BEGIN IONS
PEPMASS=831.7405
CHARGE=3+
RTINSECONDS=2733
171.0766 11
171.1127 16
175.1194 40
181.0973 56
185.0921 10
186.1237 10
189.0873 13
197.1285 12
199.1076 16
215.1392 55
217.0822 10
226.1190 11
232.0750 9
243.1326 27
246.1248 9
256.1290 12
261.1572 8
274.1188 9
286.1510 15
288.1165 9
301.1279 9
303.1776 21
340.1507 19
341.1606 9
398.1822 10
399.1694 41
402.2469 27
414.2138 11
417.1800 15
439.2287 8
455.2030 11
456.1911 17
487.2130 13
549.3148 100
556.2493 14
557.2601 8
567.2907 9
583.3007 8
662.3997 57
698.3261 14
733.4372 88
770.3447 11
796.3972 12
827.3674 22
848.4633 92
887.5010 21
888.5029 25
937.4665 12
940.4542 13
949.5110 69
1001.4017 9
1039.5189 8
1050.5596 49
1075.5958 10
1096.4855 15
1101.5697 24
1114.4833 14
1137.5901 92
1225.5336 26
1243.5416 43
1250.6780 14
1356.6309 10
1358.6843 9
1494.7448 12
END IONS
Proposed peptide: [+43.0058]-ELMGPWNKDEISTTDAIFVQR
Conf.: 0.99
Other possibilities: n/a
PTMs: carbamylation on the N-terminus | Elemental formula: C109H169N29O36S | Theoretical neutral mass: 2492.2006 Da | Protein: Plasminogen activator inhibitor 1 (SERPINE1, P05121) | Residues: 104-124 | Precursor neutral mass: 2492.200 Da | Stretches of unproven order: E1-M3, G4-K8, D9-E10
Assignments: [(175.1194, "y1"), (303.1776, "y2"), (402.2469, "y3"), (549.3148, "y4"), (662.3997, "y5"), (733.4372, "y6"), (848.4633, "y7"), (949.5110, "y8"), (1050.5596, "y9"), (1137.5901, "y10"), (1250.6780, "y11"), (1494.7448, "y13"), (417.1800, "b3"), (1243.5416, "b10"), (1356.6309, "b11"), (286.1510, "y2-NH3"), (399.1694, "b3-H2O"), (456.1911, "b4-H2O"), (1096.4855, "b9-H2O"), (1225.5336, "b10-H2O"), (171.0766, "internal ST-H2O"), (189.0873, "internal ST"), (215.1392, "internal EI-CO"), (217.0822, "internal TD"), (243.1326, "internal EI"), (301.1279, "internal WN"), (341.1606, "internal GPW"), (398.1822, "internal PWN"), (455.2030, "internal GPWN"), (487.2130, "internal NKDE"), (770.3447, "internal PWNKDE")]

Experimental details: The sample was taken from Homo sapiens. Recorded for this sample: strain: primary adipose-derived stem cells; medium: StemPro E8 serum- and albumin-free medium; time: 24 h preconditioning; method: nanoUPLC C18 reversed phase, Q Exactive Plus, positive mode, label-free. enzyme=trypsin. The experiment used HCD for fragmentation.